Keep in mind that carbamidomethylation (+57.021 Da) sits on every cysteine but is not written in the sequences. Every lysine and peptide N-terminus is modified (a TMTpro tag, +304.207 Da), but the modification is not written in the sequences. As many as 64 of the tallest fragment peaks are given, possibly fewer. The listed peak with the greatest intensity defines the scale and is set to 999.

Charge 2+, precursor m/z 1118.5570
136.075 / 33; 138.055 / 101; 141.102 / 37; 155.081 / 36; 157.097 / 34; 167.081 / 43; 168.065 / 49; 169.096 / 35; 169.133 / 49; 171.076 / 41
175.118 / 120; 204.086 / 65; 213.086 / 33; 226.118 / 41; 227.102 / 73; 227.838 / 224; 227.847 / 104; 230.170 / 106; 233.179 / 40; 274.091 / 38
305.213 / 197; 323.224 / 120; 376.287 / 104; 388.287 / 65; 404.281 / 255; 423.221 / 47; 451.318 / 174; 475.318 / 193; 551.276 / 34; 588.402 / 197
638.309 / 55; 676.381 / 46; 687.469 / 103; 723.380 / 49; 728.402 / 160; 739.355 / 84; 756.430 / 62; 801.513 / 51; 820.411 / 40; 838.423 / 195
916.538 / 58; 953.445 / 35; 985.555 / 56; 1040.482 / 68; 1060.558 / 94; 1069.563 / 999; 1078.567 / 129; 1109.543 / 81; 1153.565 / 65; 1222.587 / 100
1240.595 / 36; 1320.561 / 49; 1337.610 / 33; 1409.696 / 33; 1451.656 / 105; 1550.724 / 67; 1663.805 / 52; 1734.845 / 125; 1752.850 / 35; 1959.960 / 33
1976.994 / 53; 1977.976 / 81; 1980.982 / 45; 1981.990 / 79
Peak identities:
175.118	y1 +R
551.276	y5
638.309	y6 +S
739.355	y7 +T
838.423	y8 +V
953.445	y9 +D
1040.482	y10 +S
1153.565	y11 +L
1320.561	y12 +S[Phospho]
404.281	b1 +V
475.318	b2 +A
588.402	b3 +L
687.469	b4 +V
801.513	b5 +N
916.538	b6 +D
820.411	y8-H2O
1222.587	y12-H3PO4
1337.610	y13-H3PO4
1451.656	y14-H3PO4
1550.724	y15-H3PO4
1663.805	y16-H3PO4
1734.845	y17-H3PO4
985.555	b7-H3PO4
376.287	a1
1069.563	parent-H3PO4++
1109.543	parent-H2O++
305.213	cleaved tag
Peptide candidates:
1. VALVNDS[Phospho]LSDVTSTTSSR | confident, 99%
PTMs: phosphorylation on S7 | Molecular formula: C83[13C]7H156N23[15N]2O38P | Mass error: +1.7 ppm | Backbone bonds with an ion: 14 of 17 | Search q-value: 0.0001 | Organism: Homo sapiens

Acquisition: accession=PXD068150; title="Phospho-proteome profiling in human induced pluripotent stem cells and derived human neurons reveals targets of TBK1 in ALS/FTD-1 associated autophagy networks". The sample originates from Homo sapiens. The sample: method: TMTpro 18-plex, Orbitrap HCD MS2. Proteolytic enzyme: trypsin. The spectra were recorded with HCD fragmentation.